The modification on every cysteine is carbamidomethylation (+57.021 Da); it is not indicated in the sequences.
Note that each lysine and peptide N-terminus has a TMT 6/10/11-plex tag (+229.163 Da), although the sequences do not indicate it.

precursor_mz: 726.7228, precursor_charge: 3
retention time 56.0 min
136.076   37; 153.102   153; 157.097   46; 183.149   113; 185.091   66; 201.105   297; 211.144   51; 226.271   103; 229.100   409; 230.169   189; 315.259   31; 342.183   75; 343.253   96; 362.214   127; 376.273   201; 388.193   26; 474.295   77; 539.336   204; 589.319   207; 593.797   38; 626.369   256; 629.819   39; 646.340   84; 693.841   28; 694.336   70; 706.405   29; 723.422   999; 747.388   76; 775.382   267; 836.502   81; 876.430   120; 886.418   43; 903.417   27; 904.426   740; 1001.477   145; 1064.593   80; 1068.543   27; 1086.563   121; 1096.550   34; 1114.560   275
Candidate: LMDGEEPLPMLPSYK
Assignment confidence: almost certain
Modifications: only the fixed ones | Chemical formula: C93[13C]8H162N18[15N]2O28S2 | Theoretical neutral mass: 2177.1518 Da | Cleavages seen: 13 of 14 | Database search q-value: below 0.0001 | From protein: DNA topoisomerase 2-alpha (TOP2A, P11388) | Protein positions: 879-893 | Taxon: Homo sapiens | Neutral mass: 2177.147 Da | Residues the ladder does not order: P9-M10
Identified fragments:
136.076   37 <imm. Y>; 153.102   153 <?>; 157.097   46 <int PS-CO>; 183.149   113 <int PL-CO>; 185.091   66 <int PS>; 201.105   297 <int PM-CO>; 211.144   51 <int PL>; 226.271   103 <?>; 229.100   409 <int PM>; 230.169   189 <intact tag>; 315.259   31 <a1>; 342.183   75 <int LPM>; 343.253   96 <b1>; 362.214   127 <y4++>; 376.273   201 <y1>; 388.193   26 <?>; 474.295   77 <b2>; 539.336   204 <y2>; 589.319   207 <b3>; 593.797   38 <?>; 626.369   256 <y3>; 629.819   39 <?>; 646.340   84 <b4>; 693.841   28 <?>; 694.336   70 <?>; 706.405   29 <?>; 723.422   999 <y4>; 747.388   76 <a5>; 775.382   267 <b5>; 836.502   81 <y5>; 876.430   120 <a6>; 886.418   43 <b6-H2O>; 903.417   27 <?>; 904.426   740 <b6>; 1001.477   145 <b7>; 1064.593   80 <y7>; 1068.543   27 <?>; 1086.563   121 <a8>; 1096.550   34 <b8-H2O>; 1114.560   275 <b8>

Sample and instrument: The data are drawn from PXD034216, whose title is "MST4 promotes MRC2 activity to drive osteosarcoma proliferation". organism=Homo sapiens. Experimental condition: strain: SaOS-2; material: osteosarcoma cells; tmt mix: MST4 overexpression and empty vector control, three replicates each. The protease used was trypsin. The spectra come from Orbitrap Fusion, and fragmentation was by HCD.